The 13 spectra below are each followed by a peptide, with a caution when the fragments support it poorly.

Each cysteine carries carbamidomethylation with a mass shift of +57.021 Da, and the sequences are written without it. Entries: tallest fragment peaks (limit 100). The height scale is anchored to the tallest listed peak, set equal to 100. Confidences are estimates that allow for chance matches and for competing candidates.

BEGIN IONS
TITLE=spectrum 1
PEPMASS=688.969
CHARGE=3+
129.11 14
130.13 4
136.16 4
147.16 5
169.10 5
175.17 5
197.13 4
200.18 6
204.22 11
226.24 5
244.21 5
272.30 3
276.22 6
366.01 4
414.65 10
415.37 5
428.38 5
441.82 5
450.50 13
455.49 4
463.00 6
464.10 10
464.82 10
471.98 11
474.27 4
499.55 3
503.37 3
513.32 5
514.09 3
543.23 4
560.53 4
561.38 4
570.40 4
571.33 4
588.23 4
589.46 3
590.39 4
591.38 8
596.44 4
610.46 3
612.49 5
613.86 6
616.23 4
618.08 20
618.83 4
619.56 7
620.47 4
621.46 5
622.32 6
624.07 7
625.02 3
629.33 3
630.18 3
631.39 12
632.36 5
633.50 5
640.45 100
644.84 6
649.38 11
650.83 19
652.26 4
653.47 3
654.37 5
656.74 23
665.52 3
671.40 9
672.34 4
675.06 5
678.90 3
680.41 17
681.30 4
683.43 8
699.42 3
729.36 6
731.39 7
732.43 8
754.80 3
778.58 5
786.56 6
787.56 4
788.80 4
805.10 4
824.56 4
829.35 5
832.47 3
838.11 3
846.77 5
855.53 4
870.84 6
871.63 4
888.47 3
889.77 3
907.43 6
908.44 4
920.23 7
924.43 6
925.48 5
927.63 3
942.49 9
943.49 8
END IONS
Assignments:
  147.16 y1
  204.22 y2
  503.37 y5
  729.36 y7
  276.22 b2
  829.35 b6
  129.11 y1-H2O
  942.49 y10-H3PO4
  471.98 y10-H3PO4++
  731.39 b6-H3PO4
  414.65 b7-H3PO4++
  631.39 b10-H2O++
  464.10 b7++ or b8-H3PO4++
  640.45 b10++ or b17+++
  656.74 prec-H3PO4+++
Plausible peptides:
#1 KFS(+79.97)KEEPVSS(+79.97)GPEEAVGK - 70%
#2 KFS(+79.97)KEEPVS(+79.97)SGPEEAVGK - 30%
The peaks do not settle the modification site.
Source protein: Nucleolar protein 56 (NOP56, O00567)
Species: Homo sapiens

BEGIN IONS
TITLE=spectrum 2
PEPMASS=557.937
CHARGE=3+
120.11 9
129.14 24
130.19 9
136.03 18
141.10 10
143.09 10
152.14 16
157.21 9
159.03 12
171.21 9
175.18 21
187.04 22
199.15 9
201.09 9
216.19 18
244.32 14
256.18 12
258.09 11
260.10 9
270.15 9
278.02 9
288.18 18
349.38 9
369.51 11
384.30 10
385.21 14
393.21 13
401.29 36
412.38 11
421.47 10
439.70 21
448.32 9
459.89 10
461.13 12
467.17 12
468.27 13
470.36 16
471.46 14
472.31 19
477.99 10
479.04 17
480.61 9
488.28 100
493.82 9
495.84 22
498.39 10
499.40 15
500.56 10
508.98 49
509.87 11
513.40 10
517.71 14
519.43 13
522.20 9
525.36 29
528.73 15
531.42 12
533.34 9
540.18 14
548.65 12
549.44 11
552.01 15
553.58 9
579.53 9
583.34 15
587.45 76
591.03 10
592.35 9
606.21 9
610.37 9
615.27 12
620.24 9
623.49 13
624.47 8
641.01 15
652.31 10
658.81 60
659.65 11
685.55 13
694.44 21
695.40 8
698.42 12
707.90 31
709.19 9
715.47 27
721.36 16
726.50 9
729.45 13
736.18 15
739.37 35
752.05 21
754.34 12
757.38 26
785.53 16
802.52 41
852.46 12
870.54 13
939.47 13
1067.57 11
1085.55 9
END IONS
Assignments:
  175.18 y1
  401.29 y3
  488.28 y4
  587.45 y5
  715.47 y6
  802.52 y7
  199.15 b3++
  583.34 b5
  757.38 b7
  870.54 b8
  1085.55 b10
  157.21 y1-H2O
  384.30 y3-NH3
  698.42 y6-NH3
  467.17 b4-NH3
  652.31 b6-H2O
  739.37 b7-H2O
  852.46 b8-H2O
  1067.57 b10-H2O
  525.36 prec-H3PO4+++
Plausible peptides:
#1 KT(+79.97)SSVSSISQVSPER - 30%
#2 KTSS(+79.97)VSSISQVSPER - 30%
#3 KTS(+79.97)SVSSISQVSPER - 30%
The peaks do not settle the modification site.
Source protein: Phosphatidylinositol 4-kinase alpha (PI4KA, P42356)
Species: Homo sapiens

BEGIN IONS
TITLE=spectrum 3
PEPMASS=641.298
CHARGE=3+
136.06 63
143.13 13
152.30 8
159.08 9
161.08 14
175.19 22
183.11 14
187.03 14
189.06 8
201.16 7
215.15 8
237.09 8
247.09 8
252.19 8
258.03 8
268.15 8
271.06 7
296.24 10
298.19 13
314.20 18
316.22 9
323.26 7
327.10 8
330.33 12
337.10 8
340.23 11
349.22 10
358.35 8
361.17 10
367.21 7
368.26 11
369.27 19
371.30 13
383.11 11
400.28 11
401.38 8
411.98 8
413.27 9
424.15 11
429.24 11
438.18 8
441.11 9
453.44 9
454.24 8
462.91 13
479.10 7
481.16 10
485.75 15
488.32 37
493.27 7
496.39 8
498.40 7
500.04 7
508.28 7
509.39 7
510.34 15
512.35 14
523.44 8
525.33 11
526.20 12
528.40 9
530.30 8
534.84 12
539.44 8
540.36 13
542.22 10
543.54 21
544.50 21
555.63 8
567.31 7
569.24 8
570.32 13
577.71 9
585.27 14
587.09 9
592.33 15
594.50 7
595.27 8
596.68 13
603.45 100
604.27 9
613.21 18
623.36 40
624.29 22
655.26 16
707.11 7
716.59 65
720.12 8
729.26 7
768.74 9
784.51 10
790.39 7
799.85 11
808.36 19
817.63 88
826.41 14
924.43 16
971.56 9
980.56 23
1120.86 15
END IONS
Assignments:
  175.19 y1
  401.38 y3
  201.16 y3++
  488.32 y4
  603.45 y5
  716.59 y6
  817.63 y7
  980.56 y8
  189.06 b2
  540.36 b5
  655.26 b6
  371.30 b4-H3PO4
  924.43 b9-H2O
  462.91 b9-H2O++
  136.06 imm(Y)
  604.27 y5 M+1
Plausible peptides:
#1 TSS(+79.97)IADEGTYTLDSILR - 70%
#2 TS(+79.97)SIADEGTYTLDSILR - 10%
#3 T(+79.97)SSIADEGTYTLDSILR - 10%
#4 TSSIADEGT(+79.97)YTLDSILR - 5%
The peaks do not settle the modification site.
Source protein: Unconventional myosin-Va (MYO5A, Q9Y4I1)
Species: Homo sapiens

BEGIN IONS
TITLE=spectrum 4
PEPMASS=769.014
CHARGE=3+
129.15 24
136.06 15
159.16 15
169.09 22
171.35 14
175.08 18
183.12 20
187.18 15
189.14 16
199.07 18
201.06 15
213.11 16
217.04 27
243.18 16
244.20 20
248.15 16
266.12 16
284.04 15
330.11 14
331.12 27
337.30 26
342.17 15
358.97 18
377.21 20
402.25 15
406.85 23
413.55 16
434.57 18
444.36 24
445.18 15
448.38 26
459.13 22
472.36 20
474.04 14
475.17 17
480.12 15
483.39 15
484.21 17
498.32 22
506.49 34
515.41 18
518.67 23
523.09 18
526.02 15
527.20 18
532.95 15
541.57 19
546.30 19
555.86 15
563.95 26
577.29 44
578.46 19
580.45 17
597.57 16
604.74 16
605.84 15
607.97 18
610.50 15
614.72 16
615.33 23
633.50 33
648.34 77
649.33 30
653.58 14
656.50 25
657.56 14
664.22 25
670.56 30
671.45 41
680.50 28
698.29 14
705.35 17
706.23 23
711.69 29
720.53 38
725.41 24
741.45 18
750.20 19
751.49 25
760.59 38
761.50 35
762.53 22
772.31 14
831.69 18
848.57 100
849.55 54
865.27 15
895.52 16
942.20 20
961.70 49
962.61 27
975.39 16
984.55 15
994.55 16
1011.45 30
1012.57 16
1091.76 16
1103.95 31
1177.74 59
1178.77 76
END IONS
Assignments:
  377.21 y3
  577.29 y5
  648.34 y6
  848.57 y8
  961.70 y9
  1177.74 y11
  248.15 b2
  942.20 b9
  129.15 y1-H2O
  331.12 b3-H2O
  1011.45 b10-H2O
  680.50 b14-H3PO4++
  720.53 b14-H2O++
  578.46 y5 M+1
  649.33 y6 M+1
  849.55 y8 M+1
  962.61 y9 M+1
  1012.57 b10-H2O M+1
Plausible peptides:
#1 CSTAGSS(+79.97)PNSVSELSLASLTEK - 65%
#2 CSTAGS(+79.97)SPNSVSELSLASLTEK - 10%
#3 CST(+79.97)AGSSPNSVSELSLASLTEK - 10%
The peaks do not settle the modification site.
Source protein: Cytospin-B (SPECC1, Q5M775)
Species: Homo sapiens

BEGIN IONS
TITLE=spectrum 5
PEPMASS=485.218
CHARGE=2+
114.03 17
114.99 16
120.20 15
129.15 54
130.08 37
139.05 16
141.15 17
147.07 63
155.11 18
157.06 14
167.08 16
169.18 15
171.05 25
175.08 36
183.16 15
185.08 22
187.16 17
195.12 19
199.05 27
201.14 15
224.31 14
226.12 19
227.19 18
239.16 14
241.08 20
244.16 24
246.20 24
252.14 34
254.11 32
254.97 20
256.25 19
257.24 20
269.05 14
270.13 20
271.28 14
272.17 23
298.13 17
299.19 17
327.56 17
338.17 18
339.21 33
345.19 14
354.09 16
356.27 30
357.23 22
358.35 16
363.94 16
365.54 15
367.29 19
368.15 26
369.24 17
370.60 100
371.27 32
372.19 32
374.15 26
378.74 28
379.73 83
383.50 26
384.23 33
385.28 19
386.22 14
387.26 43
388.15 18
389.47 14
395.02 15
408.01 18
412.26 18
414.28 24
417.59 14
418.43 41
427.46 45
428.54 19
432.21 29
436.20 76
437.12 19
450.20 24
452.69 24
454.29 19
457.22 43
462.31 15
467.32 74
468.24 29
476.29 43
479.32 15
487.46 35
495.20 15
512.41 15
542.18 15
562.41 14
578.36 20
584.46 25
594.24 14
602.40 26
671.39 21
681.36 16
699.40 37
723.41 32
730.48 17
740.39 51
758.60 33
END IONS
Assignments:
  147.07 y1
  602.40 y6
  201.14 b2
  368.15 b3
  129.15 y1-H2O
  671.39 y7-H3PO4
  183.16 b2-H2O
  270.13 b3-H3PO4
  436.20 prec-H3PO4++
  476.29 prec-H2O++
Plausible peptides:
#1 LSS(+79.97)APAESK - 65%
#2 LSSAPAES(+79.97)K - 25%
The peaks do not settle the modification site.

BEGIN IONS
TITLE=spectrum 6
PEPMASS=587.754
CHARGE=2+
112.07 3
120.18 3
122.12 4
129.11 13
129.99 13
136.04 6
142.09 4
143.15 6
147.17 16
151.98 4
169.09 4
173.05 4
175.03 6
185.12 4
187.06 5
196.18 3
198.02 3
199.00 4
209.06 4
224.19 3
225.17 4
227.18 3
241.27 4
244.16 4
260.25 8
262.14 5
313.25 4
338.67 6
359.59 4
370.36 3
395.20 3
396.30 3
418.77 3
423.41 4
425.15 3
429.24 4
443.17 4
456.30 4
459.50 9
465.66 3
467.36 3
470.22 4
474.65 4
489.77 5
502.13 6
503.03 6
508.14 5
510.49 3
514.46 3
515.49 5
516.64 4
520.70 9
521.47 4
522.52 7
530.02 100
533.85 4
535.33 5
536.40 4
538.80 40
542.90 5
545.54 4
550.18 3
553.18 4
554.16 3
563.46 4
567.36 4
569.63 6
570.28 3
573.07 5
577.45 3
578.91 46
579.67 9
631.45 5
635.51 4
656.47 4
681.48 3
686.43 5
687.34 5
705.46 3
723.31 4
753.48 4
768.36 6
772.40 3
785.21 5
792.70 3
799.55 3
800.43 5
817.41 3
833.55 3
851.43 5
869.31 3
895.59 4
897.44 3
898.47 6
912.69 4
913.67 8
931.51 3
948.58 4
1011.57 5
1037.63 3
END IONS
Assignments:
  147.17 y1
  262.14 y2
  686.43 y5
  129.11 y1-H2O
  459.50 y4-H3PO4
  913.67 y8-H3PO4 or b7
  538.80 prec-H3PO4++
  578.91 prec-H2O++
Plausible peptides:
#1 YVPEES(+79.97)KDK - 99%
Source protein: SET domain-containing protein 9 (SETD9, Q8NE22)
Species: Homo sapiens
Order not fixed by the main ion series: Y1-E4, E5-K7

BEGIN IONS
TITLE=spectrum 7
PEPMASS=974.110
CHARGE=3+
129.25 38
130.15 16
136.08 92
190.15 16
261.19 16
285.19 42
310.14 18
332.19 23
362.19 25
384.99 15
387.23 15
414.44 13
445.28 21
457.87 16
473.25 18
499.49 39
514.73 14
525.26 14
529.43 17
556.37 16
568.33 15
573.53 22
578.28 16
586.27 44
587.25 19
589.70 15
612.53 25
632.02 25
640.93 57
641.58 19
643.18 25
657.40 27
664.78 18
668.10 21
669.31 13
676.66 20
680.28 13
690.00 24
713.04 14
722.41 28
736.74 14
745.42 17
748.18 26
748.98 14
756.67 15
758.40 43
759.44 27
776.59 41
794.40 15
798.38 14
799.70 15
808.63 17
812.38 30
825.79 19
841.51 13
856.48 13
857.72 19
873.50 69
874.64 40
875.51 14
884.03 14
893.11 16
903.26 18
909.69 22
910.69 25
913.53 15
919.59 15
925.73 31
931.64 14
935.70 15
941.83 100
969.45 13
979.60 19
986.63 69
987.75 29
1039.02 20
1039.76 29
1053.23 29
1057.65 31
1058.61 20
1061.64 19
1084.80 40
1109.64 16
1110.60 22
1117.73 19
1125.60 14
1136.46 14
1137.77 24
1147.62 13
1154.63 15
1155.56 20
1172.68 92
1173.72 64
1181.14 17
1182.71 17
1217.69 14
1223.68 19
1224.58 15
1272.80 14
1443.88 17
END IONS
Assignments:
  261.19 y2
  362.19 y3
  499.49 y4
  586.27 y5
  657.40 y6
  758.40 y7
  873.50 y8
  986.63 y9
  1057.65 y10
  529.43 y10++
  1172.68 y11
  1443.88 y14
  722.41 y14++
  857.72 y17++
  893.11 y18++
  1061.64 y21++
  1125.60 y22++
  690.00 b12++
  925.73 b26+++
  129.25 y1-H2O
  568.33 y5-H2O
  856.48 y8-NH3
  1154.63 y11-H2O
  332.19 b3-H3PO4
  445.28 b4-H3PO4
  525.26 b4-H2O
  1109.64 b10-H3PO4
  1223.68 b11-H3PO4
  612.53 b11-H3PO4++
  640.93 b12-H3PO4++
  748.18 b14-H3PO4++
  776.59 b15-H3PO4++
  941.83 prec-H3PO4+++
  136.08 imm(Y)
  587.25 y5 M+1
  759.44 y7 M+1
  874.64 y8 M+1
  987.75 y9 M+1
  1058.61 y10 M+1
  1173.72 y11 M+1
  1224.58 b11-H3PO4 M+1
Plausible peptides:
#1 YS(+79.97)VLQQHAEANGVDGVDALDTASHTNK - 99%
Source protein: Sortilin (SORT1, Q99523)
Species: Homo sapiens
Order not fixed by the main ion series: Y1-Q5, H7-E9, N11-G12, D14-V16

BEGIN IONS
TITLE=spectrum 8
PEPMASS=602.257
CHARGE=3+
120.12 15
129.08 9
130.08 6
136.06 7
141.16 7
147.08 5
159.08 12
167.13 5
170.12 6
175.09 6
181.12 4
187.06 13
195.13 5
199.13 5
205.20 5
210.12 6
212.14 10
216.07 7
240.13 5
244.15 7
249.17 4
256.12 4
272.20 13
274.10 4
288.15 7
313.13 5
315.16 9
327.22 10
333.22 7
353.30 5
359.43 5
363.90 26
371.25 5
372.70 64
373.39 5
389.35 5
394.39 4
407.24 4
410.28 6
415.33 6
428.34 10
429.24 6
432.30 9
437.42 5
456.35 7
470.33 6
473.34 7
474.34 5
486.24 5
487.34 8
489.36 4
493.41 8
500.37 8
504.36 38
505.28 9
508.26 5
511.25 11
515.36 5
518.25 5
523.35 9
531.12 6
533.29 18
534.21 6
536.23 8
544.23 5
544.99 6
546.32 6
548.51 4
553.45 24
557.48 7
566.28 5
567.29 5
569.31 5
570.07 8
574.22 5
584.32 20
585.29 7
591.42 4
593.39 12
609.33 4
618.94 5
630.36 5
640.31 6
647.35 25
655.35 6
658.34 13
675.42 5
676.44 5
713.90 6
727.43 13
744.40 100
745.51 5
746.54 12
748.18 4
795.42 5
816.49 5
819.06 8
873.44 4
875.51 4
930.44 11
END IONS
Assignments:
  175.09 y1
  272.20 y2
  432.30 y3
  533.29 y4
  647.35 y5
  744.40 y6
  372.70 y6++
  873.44 y7
  930.44 y8
  640.31 y11++
  159.08 b2
  727.43 y6-NH3
  327.22 b4-H3PO4
  570.07 prec-H3PO4+++
  120.12 imm(F)
  534.21 y4 M+1
  745.51 y6 M+1
Plausible peptides:
#1 ASS(+79.97)VTTFTGEPNTCPR - 55%
#2 AS(+79.97)SVTTFTGEPNTCPR - 30%
#3 ASSVT(+79.97)TFTGEPNTCPR - 5%
The peaks do not settle the modification site.
Source protein: Cysteine-rich protein 2 (CRIP2, P52943)
Species: Homo sapiens

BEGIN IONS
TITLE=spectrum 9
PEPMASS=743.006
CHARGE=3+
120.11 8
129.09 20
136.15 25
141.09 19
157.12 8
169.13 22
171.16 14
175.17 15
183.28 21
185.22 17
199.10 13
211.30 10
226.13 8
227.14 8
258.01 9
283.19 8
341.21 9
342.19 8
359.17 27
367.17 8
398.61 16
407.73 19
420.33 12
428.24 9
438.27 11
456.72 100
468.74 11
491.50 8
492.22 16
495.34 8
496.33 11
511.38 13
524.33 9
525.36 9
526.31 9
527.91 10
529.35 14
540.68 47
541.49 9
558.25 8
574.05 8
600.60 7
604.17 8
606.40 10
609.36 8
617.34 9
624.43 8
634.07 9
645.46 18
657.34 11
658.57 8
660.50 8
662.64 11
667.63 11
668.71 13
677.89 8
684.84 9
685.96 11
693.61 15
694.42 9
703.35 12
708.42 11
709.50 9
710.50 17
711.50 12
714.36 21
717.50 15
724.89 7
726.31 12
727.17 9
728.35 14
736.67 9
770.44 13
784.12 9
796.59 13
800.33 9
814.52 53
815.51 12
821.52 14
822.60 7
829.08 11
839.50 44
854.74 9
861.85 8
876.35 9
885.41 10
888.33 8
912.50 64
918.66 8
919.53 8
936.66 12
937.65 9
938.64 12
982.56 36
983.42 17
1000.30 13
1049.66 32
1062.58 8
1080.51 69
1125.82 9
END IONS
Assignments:
  175.17 y1
  359.17 y3
  526.31 y4
  714.36 y6
  912.50 y8
  456.72 y8++
  1080.51 y10
  540.68 y10++
  185.22 b2
  341.21 y3-H2O
  428.24 y4-H3PO4
  529.35 y5-H3PO4
  814.52 y8-H3PO4
  982.56 y10-H3PO4
  1062.58 y10-H2O
  511.38 b5-H3PO4
  839.50 b8-H3PO4
  1049.66 b10-H3PO4
  525.36 b10-H3PO4++
  574.05 b11-H3PO4++
  708.42 b14-H3PO4++
  157.12 y1-H2O or a2
  710.50 prec-H3PO4+++
Plausible peptides:
#1 ALEQS(+79.97)QSLPLPAPTSTS(+79.97)PSR - 55%
#2 ALEQSQS(+79.97)LPLPAPTSTS(+79.97)PSR - 35%
The peaks do not settle the modification site.
Source protein: Guanine nucleotide exchange factor DBS (MCF2L, O15068)
Species: Homo sapiens

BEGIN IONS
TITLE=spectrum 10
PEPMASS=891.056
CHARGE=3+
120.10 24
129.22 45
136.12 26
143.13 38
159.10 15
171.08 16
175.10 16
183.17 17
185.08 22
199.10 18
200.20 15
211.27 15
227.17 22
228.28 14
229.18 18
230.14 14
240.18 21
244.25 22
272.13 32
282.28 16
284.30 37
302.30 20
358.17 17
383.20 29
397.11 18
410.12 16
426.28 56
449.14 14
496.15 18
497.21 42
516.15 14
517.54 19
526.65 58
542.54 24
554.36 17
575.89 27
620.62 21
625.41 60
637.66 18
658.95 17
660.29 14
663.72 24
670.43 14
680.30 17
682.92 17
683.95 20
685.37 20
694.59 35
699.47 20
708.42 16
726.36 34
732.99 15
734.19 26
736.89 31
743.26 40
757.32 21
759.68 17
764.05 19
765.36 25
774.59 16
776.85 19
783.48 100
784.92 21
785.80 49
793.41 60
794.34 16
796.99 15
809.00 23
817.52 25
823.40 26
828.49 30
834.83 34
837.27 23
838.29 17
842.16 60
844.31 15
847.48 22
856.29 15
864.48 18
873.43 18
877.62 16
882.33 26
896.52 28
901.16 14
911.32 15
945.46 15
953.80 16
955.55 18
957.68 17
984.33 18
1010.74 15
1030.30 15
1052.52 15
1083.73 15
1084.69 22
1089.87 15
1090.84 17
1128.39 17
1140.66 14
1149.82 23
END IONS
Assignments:
  175.10 y1
  272.13 y2
  426.28 y4
  497.21 y5
  625.41 y7
  726.36 y8
  783.48 y9
  896.52 y10
  620.62 y15++
  828.49 y19++
  945.46 b8
  1052.52 b22++
  708.42 y8-H2O
  171.08 b2-H2O
  847.48 b8-H3PO4
  120.10 imm(F)
Plausible peptides:
#1 STLFLS(+79.97)TDAGDEDGGDGGLGTGAAPGPR - 70%
#2 STLFLST(+79.97)DAGDEDGGDGGLGTGAAPGPR - 15%
#3 S(+79.97)TLFLSTDAGDEDGGDGGLGTGAAPGPR - 10%
The peaks do not settle the modification site.
Source protein: SH3 and multiple ankyrin repeat domains protein 1 (SHANK1, Q9Y566)
Species: Homo sapiens

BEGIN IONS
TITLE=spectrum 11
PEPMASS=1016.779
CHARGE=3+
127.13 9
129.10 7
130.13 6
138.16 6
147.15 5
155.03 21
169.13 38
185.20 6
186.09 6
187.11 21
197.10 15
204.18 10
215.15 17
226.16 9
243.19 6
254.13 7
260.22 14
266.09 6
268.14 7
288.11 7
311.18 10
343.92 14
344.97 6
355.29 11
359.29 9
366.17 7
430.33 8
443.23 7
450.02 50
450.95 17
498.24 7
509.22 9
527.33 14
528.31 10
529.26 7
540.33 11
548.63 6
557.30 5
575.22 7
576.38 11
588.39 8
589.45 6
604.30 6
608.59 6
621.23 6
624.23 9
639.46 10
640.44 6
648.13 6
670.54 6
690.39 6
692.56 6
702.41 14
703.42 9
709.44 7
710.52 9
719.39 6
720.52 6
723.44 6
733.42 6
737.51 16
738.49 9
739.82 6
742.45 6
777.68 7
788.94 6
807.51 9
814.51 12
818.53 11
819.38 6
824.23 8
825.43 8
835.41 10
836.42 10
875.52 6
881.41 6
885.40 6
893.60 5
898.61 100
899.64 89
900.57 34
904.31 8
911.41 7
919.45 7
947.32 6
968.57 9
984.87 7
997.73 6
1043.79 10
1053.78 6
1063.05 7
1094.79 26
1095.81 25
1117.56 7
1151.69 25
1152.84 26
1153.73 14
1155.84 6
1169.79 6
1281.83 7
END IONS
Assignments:
  147.15 y1
  260.22 y2
  359.29 y3
  430.33 y4
  588.39 y6
  702.41 y7
  898.61 y9
  450.02 y9++
  997.73 y10
  1094.79 y11
  1151.69 y12
  576.38 y12++
  788.94 y15++
  215.15 b2
  835.41 b7
  129.10 y1-H2O
  243.19 y2-NH3
  197.10 b2-H2O
  527.33 b5-H3PO4
  624.23 b6-H3PO4
  911.41 b9-H3PO4
  187.11 a2
Plausible peptides:
#1 TLENS(+79.97)PISSCDTSDT(+79.97)EGPVPVNSAAVLK - 30%
#2 TLENS(+79.97)PISSCDTS(+79.97)DTEGPVPVNSAAVLK - 15%
#3 TLENS(+79.97)PISSCDT(+79.97)SDTEGPVPVNSAAVLK - 10%
#4 TLENS(+79.97)PISS(+79.97)CDTSDTEGPVPVNSAAVLK - 10%
The peaks do not settle the modification site.

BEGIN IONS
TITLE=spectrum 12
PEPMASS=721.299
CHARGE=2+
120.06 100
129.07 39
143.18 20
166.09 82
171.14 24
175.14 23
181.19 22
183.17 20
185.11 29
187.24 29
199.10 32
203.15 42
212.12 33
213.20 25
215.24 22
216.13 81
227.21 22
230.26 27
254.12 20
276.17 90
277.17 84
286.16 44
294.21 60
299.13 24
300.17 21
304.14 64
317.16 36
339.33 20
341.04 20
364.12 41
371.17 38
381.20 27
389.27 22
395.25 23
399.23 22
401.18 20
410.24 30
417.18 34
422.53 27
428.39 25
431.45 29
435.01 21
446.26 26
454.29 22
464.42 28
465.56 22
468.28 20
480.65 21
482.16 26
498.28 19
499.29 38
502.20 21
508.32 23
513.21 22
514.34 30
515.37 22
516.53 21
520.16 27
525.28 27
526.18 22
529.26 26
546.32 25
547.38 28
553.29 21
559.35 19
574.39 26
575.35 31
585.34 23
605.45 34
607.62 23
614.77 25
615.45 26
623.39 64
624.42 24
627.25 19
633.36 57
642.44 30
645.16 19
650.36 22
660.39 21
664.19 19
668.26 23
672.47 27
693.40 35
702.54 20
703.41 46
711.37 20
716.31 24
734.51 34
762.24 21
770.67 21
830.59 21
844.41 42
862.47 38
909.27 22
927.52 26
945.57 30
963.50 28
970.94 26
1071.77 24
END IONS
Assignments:
  166.09 y1
  294.21 y2
  381.20 y3
  482.16 y4
  711.37 y6
  203.15 b2
  304.14 b3
  417.18 b4
  927.52 y8-H3PO4
  185.11 b2-H2O
  286.16 b3-H2O
  399.23 b4-H2O
  633.36 b6-H3PO4
  862.47 b8-H3PO4
  963.50 b9-H3PO4
  175.14 a2
  276.17 a3
  389.27 a4
  672.47 prec-H3PO4++
  120.06 imm(F)
Plausible peptides:
#1 SDTIS(+79.97)FTQTSQF - 75%
#2 SDTISFT(+79.97)QTSQF - 20%
The peaks do not settle the modification site.
Source protein: Excitatory amino acid transporter 3 (SLC1A1, P43005)
Species: Homo sapiens

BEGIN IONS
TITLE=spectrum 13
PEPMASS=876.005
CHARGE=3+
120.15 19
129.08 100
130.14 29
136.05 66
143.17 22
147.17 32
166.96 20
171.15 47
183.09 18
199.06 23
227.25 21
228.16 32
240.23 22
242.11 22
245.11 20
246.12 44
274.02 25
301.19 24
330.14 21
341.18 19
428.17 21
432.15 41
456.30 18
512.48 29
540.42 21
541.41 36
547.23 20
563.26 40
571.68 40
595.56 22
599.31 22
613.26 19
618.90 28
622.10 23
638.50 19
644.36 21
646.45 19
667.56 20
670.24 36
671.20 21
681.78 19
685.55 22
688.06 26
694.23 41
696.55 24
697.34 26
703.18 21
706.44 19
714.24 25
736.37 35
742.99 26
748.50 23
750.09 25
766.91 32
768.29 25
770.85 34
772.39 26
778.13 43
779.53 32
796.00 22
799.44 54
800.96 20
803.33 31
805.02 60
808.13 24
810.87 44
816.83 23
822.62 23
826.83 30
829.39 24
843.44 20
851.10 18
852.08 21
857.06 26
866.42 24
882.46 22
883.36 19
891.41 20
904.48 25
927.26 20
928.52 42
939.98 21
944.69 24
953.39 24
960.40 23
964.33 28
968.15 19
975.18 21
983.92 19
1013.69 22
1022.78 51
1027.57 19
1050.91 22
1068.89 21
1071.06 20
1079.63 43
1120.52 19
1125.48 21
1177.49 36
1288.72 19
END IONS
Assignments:
  147.17 y1
  246.12 y2
  432.15 y3
  547.23 y4
  714.24 y5
  964.33 y7
  638.50 y10++
  228.16 b2
  428.17 b4
  541.41 b5
  670.24 b6
  799.44 b7
  928.52 b8
  129.08 y1-H2O
  953.39 y8-H3PO4
  1120.52 y9-H3PO4
  800.96 y13-H3PO4++
  563.26 b10-H3PO4++
  779.53 b13-H2O++ or y6-H3PO4
  866.42 y7-H3PO4 or b15-H2O++
  843.44 prec-H3PO4+++
  136.05 imm(Y)
Plausible peptides:
#1 KVAELEEEQS(+79.97)QGS(+79.97)SSYS(+79.97)DWVK - 70%
#2 KVAELEEEQS(+79.97)QGSS(+79.97)SYS(+79.97)DWVK - 20%
The peaks do not settle the modification site.
Source protein: Microtubule-associated protein 1A (MAP1A, P78559)
Species: Homo sapiens

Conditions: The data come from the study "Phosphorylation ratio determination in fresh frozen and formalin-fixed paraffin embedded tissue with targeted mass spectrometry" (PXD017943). The sample was obtained from Homo sapiens. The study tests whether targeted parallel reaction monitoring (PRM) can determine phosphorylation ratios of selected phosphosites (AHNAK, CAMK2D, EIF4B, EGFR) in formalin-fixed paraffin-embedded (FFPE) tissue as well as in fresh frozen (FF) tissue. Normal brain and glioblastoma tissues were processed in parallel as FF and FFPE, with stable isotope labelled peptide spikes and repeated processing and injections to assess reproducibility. What were the spectra measured on? Orbitrap Fusion Lumos. Expect fragment mass errors of up to 0.5 m/z.